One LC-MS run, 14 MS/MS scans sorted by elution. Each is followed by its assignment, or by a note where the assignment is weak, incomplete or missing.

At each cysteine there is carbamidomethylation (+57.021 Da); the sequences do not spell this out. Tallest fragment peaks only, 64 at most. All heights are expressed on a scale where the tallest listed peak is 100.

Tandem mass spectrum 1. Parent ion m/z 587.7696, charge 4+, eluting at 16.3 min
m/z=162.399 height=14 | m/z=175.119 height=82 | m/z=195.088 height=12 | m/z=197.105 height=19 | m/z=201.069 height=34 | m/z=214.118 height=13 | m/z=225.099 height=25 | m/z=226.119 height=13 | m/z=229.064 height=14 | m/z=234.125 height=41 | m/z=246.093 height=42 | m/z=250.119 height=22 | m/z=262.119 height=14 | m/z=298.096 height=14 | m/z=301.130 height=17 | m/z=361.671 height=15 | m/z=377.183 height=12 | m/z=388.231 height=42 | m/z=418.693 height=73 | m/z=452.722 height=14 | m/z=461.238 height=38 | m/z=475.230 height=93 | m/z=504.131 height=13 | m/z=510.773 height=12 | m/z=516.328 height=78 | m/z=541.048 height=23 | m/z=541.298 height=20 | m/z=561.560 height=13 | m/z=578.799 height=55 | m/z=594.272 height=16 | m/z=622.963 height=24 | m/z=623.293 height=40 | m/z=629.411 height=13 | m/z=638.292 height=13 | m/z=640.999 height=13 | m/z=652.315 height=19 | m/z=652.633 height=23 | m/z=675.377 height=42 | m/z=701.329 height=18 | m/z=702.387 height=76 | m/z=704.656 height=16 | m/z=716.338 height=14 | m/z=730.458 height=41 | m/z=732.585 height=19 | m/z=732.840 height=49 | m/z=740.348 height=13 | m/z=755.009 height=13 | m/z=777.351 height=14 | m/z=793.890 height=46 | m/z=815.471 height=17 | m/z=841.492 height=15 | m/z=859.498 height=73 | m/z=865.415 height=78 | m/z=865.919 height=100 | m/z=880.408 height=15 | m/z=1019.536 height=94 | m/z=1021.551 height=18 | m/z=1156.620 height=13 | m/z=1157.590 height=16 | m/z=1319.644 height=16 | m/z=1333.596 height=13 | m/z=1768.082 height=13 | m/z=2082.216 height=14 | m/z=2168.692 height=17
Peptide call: MNFSHGSHEYHCETIKNVR via the M+2 peak
ID confidence: 99%
Explained peaks:
y1	175.119
b2-NH3	229.064
b2	246.093
y3	388.231
y4	516.328
y9^2+	578.799
y15^3+	622.963
y15^3+ isotope	623.293
y5	629.411
y11-NH3^2+	716.338
y6	730.458
y7-H2O	841.492
y7	859.498
y14^2+	865.415
y14^2+ isotope	865.919
y8	1019.536
y10	1319.644

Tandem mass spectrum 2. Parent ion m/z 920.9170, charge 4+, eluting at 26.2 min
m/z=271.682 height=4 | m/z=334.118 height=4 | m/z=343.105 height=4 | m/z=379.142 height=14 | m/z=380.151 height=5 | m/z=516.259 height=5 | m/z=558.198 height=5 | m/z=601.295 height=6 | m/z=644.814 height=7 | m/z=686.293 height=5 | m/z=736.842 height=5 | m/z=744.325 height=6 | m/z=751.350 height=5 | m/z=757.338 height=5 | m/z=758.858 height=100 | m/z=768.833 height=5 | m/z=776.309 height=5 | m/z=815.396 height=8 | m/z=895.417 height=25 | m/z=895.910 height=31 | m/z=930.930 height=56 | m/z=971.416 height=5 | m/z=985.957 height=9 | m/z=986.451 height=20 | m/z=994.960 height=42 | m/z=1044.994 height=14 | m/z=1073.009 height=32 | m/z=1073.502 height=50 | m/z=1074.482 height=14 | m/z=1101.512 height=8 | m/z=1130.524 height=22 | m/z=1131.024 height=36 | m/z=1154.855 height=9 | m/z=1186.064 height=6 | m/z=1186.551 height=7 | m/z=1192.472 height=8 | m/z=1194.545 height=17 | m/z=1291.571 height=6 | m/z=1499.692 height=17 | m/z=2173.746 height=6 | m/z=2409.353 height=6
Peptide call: FACGPNEKCQVQDGVQACIPMSTGTCHVSGARR via the M+2 peak
ID confidence: 90%
Explained peaks:
b3	379.142
internal KCQV	516.259
y11^2+	601.295
y12^2+	644.814
y14^2+	758.858
b7	776.309
y15^2+	815.396
y16^2+	895.417
y17^2+	930.930
y18-H2O^2+	985.957
y18-NH3^2+	986.451
y18^2+	994.960
y20^2+	1073.009
y20^2+ isotope	1073.502
y21^2+	1130.524
y21^2+ isotope	1131.024
b10	1192.472
y22^2+	1194.545
b11	1291.571
y14-NH3	1499.692

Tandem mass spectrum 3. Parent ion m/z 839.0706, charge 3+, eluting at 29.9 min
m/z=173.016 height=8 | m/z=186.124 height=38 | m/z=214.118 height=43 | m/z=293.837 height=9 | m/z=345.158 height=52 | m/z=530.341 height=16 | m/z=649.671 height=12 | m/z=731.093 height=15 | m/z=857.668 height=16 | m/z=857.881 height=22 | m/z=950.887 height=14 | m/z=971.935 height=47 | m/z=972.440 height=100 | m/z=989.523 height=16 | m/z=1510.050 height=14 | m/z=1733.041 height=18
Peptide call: NVMLLPMGSSDDGAHSQNEKLNR via the M+2 peak
ID confidence: 60%
Explained peaks:
a2	186.124
b2	214.118
b3	345.158
y4	530.341
y16^2+	857.881
y18^2+	971.935
y18^2+ isotope	972.440

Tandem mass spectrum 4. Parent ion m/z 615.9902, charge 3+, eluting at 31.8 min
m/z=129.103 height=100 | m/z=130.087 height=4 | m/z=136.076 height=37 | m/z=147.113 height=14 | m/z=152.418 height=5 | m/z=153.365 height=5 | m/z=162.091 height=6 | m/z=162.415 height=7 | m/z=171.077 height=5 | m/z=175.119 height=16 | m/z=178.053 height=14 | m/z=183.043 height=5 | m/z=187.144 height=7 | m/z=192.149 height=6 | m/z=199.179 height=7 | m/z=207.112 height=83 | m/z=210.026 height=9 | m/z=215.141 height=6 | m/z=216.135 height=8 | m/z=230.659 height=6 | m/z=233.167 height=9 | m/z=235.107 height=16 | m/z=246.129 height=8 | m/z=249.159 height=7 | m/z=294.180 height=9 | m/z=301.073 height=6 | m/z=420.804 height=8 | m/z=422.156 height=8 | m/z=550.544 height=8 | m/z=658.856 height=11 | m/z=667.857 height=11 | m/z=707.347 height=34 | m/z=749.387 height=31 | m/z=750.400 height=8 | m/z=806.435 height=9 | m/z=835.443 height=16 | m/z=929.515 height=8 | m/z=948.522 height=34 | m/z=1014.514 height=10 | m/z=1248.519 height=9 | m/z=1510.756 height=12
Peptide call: SFIYEEKLKQFQER via the M+1 peak
ID confidence: 99%
Explained peaks:
Y immonium	136.076
y1	175.119
a2	207.112
b2	235.107
internal YEE	422.156
y10-H2O^2+	658.856
y10^2+	667.857
y5	707.347
y11^2+	749.387
y6	835.443
y7	948.522

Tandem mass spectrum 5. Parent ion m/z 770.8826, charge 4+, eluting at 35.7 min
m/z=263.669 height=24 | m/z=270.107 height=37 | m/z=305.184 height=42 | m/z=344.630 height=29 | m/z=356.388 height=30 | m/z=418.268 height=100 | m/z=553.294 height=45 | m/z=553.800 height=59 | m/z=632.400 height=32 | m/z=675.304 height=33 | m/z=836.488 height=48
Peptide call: KSTENDKEAVVANSTVEDGPGDGFTILSAK via the M+1 peak
ID confidence: 60%
Explained peaks:
internal DGP	270.107
y3	305.184
y4	418.268
y11^2+	553.294
y11^2+ isotope	553.800
y6	632.400
b6	675.304
y8	836.488

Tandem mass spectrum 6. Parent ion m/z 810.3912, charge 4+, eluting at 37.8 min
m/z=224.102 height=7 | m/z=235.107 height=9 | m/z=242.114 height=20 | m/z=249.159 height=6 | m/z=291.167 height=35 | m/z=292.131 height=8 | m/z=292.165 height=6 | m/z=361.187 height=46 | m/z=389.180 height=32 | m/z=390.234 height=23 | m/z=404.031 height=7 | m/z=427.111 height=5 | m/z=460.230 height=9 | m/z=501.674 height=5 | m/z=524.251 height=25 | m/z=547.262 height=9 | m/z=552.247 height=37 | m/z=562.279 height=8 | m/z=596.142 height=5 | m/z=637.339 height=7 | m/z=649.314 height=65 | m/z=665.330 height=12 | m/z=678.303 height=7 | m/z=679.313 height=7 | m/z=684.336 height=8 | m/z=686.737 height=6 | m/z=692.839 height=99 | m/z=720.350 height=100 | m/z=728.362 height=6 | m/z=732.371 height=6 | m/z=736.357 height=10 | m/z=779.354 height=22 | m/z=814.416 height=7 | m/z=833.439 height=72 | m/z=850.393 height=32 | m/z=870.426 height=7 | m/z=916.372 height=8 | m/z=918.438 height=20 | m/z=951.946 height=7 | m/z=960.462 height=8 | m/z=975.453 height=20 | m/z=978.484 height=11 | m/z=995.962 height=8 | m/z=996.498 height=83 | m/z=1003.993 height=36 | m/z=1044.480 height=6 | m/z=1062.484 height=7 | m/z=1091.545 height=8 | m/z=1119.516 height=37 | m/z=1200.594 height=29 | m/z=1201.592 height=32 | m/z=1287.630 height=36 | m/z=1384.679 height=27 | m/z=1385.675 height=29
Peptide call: GFIREEAN(deam)GSGISYEGNHLDIKATMSPMGR
ID confidence: 90%
Explained peaks:
y4	460.230
y5	547.262
y6	678.303
y13-NH3^2+	720.350
b6	732.371
y7	779.354
y15^2+	814.416
y8	850.393
y16-NH3^2+	870.426
b8	918.438
y17-NH3^2+	951.946
y17^2+	960.462
b9	975.453
y9	978.484
y18^2+	1003.993
b10-H2O	1044.480
b10	1062.484
b11	1119.516

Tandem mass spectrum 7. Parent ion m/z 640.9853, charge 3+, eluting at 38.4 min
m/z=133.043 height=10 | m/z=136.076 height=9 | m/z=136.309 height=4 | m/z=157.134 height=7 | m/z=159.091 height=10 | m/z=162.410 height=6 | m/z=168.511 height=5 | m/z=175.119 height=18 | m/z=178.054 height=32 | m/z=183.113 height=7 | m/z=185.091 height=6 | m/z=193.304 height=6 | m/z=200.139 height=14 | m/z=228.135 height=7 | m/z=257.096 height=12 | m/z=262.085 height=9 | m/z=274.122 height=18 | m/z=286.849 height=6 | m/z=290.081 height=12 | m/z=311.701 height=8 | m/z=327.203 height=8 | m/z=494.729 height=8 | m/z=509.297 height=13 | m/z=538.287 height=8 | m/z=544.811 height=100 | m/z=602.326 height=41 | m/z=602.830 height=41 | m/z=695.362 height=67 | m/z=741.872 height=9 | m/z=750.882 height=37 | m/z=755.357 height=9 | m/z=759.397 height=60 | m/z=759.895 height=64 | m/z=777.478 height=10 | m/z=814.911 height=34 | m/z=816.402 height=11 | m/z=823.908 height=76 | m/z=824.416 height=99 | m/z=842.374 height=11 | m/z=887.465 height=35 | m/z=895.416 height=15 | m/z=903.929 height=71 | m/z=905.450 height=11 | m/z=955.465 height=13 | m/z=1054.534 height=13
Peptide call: ICEQWDALGSLTQSRR via the M+1 peak
ID confidence: 99%
Explained peaks:
C(cam) immonium	133.043
W immonium	159.091
y1	175.119
internal CE-CO	262.085
b2	274.122
internal CE	290.081
y9^2+	509.297
y10^2+	544.811
y11^2+	602.326
y11^2+ isotope	602.830
y12^2+	695.362
y13-NH3^2+	750.882
y13^2+	759.397
y13^2+ isotope	759.895
y14-H2O^2+	814.911
y14^2+	823.908
y14^2+ isotope	824.416
y8-NH3	887.465
y15-NH3^2+	895.416
y15^2+	903.929

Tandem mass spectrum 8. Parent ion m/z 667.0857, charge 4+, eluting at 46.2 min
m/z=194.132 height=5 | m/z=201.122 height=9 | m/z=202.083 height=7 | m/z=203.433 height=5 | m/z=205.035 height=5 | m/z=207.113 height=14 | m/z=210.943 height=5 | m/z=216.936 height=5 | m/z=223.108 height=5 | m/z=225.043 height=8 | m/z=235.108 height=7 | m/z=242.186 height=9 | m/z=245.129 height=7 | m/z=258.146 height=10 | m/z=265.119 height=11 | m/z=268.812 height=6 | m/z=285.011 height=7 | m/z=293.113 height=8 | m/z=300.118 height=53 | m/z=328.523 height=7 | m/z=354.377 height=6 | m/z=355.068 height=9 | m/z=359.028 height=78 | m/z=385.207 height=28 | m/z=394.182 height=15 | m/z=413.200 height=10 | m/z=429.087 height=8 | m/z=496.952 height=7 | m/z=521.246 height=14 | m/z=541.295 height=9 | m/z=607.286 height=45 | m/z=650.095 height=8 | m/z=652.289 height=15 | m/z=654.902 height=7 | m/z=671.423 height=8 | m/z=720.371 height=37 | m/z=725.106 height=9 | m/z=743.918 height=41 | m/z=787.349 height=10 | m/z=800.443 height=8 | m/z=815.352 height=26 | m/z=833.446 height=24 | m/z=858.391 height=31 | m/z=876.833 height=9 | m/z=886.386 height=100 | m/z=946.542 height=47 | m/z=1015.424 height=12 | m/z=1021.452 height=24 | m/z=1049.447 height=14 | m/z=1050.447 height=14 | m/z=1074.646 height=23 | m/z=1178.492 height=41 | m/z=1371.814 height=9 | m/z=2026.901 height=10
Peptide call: YSNRMYAYEPSDIKLLLSNMQK via the M+1 peak
ID confidence: 99%
Explained peaks:
internal LS	201.122
internal SN	202.083
internal YA-CO	207.113
a2	223.108
internal YA	235.108
internal IK	242.186
y2-NH3	258.146
internal YE-CO	265.119
internal YE	293.113
internal PSD	300.118
internal PSDI	413.200
b4	521.246
internal PSDIK	541.295
y5	607.286
b5	652.289
y6	720.371
y13^2+	743.918
b6	815.352
y7	833.446
a7	858.391
b7	886.386
y8	946.542
a8	1021.452
b8	1049.447
b8 isotope	1050.447
b9	1178.492

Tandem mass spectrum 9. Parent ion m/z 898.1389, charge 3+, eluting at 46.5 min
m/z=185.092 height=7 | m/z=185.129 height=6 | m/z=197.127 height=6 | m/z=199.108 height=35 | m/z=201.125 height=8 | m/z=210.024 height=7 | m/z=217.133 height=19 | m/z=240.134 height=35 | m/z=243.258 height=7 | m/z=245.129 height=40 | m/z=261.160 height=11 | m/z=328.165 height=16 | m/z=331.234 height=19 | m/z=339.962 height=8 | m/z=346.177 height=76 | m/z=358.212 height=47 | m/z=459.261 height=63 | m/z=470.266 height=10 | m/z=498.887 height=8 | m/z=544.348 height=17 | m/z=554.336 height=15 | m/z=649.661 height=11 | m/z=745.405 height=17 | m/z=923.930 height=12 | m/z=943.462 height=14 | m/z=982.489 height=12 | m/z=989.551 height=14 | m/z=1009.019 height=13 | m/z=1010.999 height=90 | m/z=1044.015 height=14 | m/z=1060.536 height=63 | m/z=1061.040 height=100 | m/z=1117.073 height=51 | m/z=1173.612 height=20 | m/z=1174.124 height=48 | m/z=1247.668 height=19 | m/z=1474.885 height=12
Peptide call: TPFLLVGTQMDLRDDSNTVEKLAK via the M+1 peak
ID confidence: 90%
Explained peaks:
internal LA	185.129
b2	199.108
y2-NH3	201.125
internal PF-CO	217.133
internal PF	245.129
internal FL	261.160
b3-H2O	328.165
y3	331.234
b3	346.177
internal PFL	358.212
b4	459.261
b5-H2O	554.336
b17-H2O^2+	943.462
y17^2+	982.489
y9	989.551
y18^2+	1010.999
b19-NH3^2+	1044.015
y19^2+	1060.536
y19^2+ isotope	1061.040
y20^2+	1117.073
y21^2+	1173.612

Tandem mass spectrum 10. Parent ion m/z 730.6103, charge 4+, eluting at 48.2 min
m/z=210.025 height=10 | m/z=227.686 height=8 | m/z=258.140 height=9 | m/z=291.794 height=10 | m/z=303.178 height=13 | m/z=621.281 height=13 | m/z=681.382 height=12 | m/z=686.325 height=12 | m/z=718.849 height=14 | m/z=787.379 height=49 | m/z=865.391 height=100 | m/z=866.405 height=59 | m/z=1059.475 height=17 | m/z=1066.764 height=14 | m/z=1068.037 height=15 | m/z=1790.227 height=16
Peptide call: VGAPAMEKFNLWGGSLSLGHPFGATGCR via the M+2 peak
ID confidence: 45%
Competing matches: VGAPAMEKFN(deam)LWGGSLSLGHPFGATGCR via the M+1 peak 10%
Explained peaks for the first candidate:
y6	621.281
y16^2+	787.379
y8	865.391
y10	1059.475

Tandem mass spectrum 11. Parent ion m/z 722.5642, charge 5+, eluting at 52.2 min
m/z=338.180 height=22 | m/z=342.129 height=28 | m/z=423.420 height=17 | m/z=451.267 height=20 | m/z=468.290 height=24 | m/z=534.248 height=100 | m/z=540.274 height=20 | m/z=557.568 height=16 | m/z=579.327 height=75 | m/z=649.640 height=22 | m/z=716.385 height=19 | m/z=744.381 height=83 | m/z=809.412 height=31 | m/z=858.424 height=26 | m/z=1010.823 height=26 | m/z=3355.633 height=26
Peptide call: HVTLQPEDFVVHIINMDWGMKEKNPINNMR via the M+3 peak
ID confidence: 60%
Explained peaks:
b3	338.180
internal PED	342.129
b4	451.267
y4	534.248
b5	579.327
y6	744.381
y13^2+	809.412
y7	858.424

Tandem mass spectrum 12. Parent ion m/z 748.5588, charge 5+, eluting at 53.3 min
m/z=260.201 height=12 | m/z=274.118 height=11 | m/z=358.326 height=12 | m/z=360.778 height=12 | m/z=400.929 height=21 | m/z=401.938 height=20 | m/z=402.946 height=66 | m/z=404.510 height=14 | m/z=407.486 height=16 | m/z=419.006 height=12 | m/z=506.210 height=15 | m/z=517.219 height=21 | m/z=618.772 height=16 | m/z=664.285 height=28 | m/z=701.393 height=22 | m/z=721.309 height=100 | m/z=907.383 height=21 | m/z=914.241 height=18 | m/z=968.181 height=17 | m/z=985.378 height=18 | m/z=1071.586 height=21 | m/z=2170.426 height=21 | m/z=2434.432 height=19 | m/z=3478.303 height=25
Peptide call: RCEAFGWNTYVVDGHDVEELCKALWQAQQVK via the M+2 peak
ID confidence: 60%
Explained peaks:
b4	517.219
b5	664.285
y6	701.393
b6	721.309
b7	907.383
y9	1071.586

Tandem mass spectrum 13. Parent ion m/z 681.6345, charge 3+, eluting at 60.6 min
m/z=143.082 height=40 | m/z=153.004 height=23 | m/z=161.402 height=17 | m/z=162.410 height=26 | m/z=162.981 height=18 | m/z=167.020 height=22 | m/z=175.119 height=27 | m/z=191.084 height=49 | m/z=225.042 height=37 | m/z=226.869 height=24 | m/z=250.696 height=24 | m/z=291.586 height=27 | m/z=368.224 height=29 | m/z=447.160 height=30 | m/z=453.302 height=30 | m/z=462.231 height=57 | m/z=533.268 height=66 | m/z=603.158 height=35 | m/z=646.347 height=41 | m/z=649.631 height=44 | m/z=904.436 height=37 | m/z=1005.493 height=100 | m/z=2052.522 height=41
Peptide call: SMEADMIQMTEELASAER via the M+1 peak
ID confidence: 90%
Explained peaks:
y1	175.119
a2	191.084
y4	462.231
y5	533.268
y6	646.347
y8	904.436
y9	1005.493

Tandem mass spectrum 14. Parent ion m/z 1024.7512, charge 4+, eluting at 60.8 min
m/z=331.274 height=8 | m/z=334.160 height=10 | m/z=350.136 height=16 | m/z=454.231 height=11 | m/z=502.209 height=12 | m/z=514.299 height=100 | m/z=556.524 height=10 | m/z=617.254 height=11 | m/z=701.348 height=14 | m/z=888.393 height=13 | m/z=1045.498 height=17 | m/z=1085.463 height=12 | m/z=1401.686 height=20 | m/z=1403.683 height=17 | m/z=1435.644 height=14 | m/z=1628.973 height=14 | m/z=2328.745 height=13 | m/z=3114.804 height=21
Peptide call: GIAITTIKQGM(ox)EPPTFTGWFQAWDPKMWETDPLER via the M+2 peak
ID confidence: 55%
Explained peaks:
y4	514.299
y11^2+	701.348
y8	1045.498
y11	1401.686

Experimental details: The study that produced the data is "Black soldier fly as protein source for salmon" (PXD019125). The sample analysed here came from Salmo salar. enzyme=trypsin. The spectra come from Q Exactive, and fragmentation was by HCD.